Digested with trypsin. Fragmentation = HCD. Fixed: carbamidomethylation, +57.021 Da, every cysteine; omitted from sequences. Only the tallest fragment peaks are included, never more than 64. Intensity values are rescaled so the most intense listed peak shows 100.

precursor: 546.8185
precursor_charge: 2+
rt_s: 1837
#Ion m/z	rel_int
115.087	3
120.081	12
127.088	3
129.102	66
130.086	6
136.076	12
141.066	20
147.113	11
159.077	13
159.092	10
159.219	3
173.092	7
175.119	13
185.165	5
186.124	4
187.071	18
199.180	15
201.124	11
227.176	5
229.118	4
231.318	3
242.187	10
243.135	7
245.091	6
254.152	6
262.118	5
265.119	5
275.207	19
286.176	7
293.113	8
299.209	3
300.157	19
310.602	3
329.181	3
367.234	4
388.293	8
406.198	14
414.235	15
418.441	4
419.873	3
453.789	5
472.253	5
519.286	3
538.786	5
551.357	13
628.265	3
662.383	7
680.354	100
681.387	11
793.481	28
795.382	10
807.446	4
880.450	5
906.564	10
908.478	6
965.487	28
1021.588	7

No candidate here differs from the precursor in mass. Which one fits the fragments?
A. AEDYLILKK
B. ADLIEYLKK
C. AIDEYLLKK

Option B, ADLIEYLKK. Per candidate, the matched b and y ions number 4 for A, 10 for B and 6 for C.

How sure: 99%
Ion assignments: 129.102 -> y1-H2O+, 130.086 -> y1-NH3+, 136.076 -> immonium Y, 147.113 -> y1+, 159.077 -> a2+, 187.071 -> b2+, 275.207 -> y2+, 300.157 -> b3+, 388.293 -> y3+, 406.198 -> internal IEY, 453.789 -> y7++, 551.357 -> y4+, 662.383 -> y5-H2O+, 793.481 -> y6+, 906.564 -> y7+, 1021.588 -> y8+
Likely interfering peptide: KGLDPNFFR, charge 2, m/z 547.29; its peaks: 175.119 -> y1+, 186.124 -> b2+, 299.209 -> b3+, 414.235 -> b4+, 680.354 -> y5+, 795.382 -> y6+, 965.487 -> y8+